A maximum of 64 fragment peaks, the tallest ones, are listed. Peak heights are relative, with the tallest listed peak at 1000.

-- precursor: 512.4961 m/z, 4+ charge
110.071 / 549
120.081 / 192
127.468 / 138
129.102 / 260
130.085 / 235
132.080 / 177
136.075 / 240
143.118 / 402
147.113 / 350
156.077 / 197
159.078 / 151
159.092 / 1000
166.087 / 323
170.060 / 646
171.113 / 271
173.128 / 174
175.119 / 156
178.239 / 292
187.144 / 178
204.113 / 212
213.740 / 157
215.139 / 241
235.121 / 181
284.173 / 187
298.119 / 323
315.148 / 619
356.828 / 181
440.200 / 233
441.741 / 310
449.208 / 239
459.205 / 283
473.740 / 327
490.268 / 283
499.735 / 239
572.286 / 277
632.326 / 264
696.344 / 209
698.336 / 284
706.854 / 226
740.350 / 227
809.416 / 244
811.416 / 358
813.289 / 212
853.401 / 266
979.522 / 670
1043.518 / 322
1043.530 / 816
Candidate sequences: {"WQGSLDAVM[+15.9949]PHLM[+15.9949]HQHK": "98%"}
PTMs: oxidation on M9 and oxidation on M13; Calculated monoisotopic mass: 2045.9564 Da; Cleavages seen: 8 of 16; Species: Homo sapiens; Observed mass: 2045.955 Da
Fragment matches: 110.07: imm. H, 129.10: y1-H2O, 130.09: y1-NH3, 147.11: y1, 159.09: imm. W, 284.17: y2, 298.12: b2-NH3, 315.15: b2, 441.74: y7-CH4SO(2+), 459.21: b4, 473.74: y7(2+), 572.29: b5, 632.33: y5-CH4SO, 740.35: b7-H2O, 809.42: y6, 979.52: y8-CH4SO, 1043.52: y8

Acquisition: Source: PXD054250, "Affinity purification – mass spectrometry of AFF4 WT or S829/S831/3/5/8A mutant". Sampled organism(s): Homo sapiens. Conditions of this sample: strain: HEK293T; material: cells; treatment: insulin; dose: 100 nM; time: 30 min; extract: anti-FLAG immunoprecipitation. Digest: trypsin. Note that the instrument was Orbitrap Fusion Lumos. These are deconvoluted peaks, so an ion of higher charge, the precursor included, can appear at its 1+ m/z.